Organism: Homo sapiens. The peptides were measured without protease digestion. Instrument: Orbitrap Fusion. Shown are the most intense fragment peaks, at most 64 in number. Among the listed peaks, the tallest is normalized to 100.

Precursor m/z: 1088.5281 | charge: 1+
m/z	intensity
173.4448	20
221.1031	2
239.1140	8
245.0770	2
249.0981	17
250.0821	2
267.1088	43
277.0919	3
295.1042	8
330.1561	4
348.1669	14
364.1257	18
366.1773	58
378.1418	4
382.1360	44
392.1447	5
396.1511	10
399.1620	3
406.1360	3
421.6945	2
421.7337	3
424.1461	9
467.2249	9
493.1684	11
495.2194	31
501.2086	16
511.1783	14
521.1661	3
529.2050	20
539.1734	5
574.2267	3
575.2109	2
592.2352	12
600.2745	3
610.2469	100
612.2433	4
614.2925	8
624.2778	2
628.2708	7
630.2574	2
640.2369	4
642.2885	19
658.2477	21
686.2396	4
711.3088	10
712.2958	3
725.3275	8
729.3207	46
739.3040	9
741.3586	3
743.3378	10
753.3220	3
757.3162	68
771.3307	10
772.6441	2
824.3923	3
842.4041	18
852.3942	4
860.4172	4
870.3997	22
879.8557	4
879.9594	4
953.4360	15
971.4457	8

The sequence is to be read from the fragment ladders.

Converting the precursor at m/z 1088.5281 (1+) to neutral mass gives 1087.521 Da.

b ions read from the N-terminal end; the starting point is a proton (1.007):
b(n) 366.1773: +365.1700 = a gap, left open
b(n) 495.2194: +129.0421 = E
b(n) 610.2469: +115.0275 = D
b(n) 757.3162: +147.0693 = F
b(n) 870.3997: +113.0835 = L/I
b(n) 971.4457: +101.0460 = T
Taking water and the last b ion from MH+ leaves 99.07 = V

Together the steps give [365.1700]EDFLTV, with each open stretch written as its mass. I and L are not distinguished.

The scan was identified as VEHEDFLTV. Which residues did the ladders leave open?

365.1700 Da is VEH, whose residues add up to 365.170.
The whole peptide comes to 1087.519 Da, against 1087.521 measured.

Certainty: 99%
Fragment assignments:
239.1140,int EH-CO
245.0770,int ED
249.0981,int EH-H2O
267.1088,int EH
364.1257,int HED-H2O
366.1773,b3
378.1418,int EHE-H2O
382.1360,int HED
392.1447,int EDF
396.1511,int EHE
467.2249,a4
495.2194,b4
511.1783,int EHED
529.2050,int HEDF
592.2352,b5-H2O
610.2469,b5
729.3207,a6
739.3040,b6-H2O
757.3162,b6
842.4041,y7-H2O
852.3942,b7-H2O
860.4172,y7
870.3997,b7
953.4360,b8-H2O
971.4457,b8